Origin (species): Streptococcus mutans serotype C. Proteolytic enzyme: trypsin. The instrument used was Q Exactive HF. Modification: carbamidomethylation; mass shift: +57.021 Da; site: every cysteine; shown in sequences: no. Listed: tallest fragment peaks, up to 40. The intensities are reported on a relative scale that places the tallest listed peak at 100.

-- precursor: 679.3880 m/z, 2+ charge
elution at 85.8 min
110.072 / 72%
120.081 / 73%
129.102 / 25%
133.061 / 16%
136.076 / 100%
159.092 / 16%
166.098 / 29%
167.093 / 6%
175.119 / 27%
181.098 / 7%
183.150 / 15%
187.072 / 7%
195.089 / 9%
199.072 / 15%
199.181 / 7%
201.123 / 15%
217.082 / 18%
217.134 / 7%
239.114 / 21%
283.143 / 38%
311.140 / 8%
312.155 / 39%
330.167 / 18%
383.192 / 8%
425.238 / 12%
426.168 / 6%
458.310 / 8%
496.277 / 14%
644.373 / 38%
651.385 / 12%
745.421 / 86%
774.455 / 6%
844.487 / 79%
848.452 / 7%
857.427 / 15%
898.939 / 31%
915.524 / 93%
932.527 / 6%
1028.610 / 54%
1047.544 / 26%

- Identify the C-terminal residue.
  Arginine (R).

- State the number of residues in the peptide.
  Length: 13 residues.

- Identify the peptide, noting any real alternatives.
  ESILAVTGEIVAR - 99%

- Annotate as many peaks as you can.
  {"175.119": "y1", "458.310": "y4", "644.373": "y6", "745.421": "y7", "844.487": "y8", "915.524": "y9", "1028.610": "y10", "217.082": "b2", "330.167": "b3", "199.072": "b2-H2O", "312.155": "b3-H2O", "425.238": "b4-H2O", "496.277": "b5-H2O", "187.072": "int. GE", "201.123": "int. SI"}

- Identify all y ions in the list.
  y1, y4, y6, y7, y8, y9 and y10.

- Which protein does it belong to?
  Aspartate--tRNA(Asp/Asn) ligase (aspS1, Q8DSG3), residues 65 to 77.